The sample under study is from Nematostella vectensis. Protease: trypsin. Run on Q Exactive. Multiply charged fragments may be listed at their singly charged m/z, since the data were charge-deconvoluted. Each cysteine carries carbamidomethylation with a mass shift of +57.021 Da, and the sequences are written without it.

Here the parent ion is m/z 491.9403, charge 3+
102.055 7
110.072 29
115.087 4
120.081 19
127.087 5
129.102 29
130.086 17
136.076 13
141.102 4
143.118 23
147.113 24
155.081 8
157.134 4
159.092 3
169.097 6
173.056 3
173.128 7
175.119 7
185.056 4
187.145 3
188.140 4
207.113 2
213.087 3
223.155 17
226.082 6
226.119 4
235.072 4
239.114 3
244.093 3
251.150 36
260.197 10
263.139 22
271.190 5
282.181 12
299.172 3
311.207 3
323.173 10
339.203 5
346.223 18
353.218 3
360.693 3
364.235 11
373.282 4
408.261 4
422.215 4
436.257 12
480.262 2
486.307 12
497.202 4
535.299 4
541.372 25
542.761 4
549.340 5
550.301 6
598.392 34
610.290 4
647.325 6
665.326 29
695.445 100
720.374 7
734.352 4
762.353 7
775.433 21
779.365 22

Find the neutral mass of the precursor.
M = (m/z − 1.00728) × 3 = 1472.799 Da.

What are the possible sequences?
HLLEGDNPGPAIIK
Reliability: very high, 99%
Alternatives: none close

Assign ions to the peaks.
695.445 [y7] | 251.150 [b2] | 598.392 [y6] | 110.072 [imm(H)] | 129.102 [y1-H2O] | 665.326 [b6] | 541.372 [y5] | 147.113 [y1] | 779.365 [b7] | 346.223 [b3-H2O] | 223.155 [a2] | 130.086 [y1-NH3] | 436.257 [PGPAI internal] | 282.181 [PAI internal] | 364.235 [b3] | 260.197 [y2] | 323.173 [PGPA internal] | 155.081 [PG internal] | 102.055 [imm(E)] | 169.097 [PA internal] | 550.301 [b5] | 549.340 [PGPAII internal] | 271.190 [y5++] | 339.203 [GPAI internal] | 127.087 [PG-CO internal] | 226.119 [GPA internal] | 542.761 [b11-NH3++] | 141.102 [PA-CO internal] | 373.282 [y3] | 187.145 [y3++] | 173.056 [GD internal]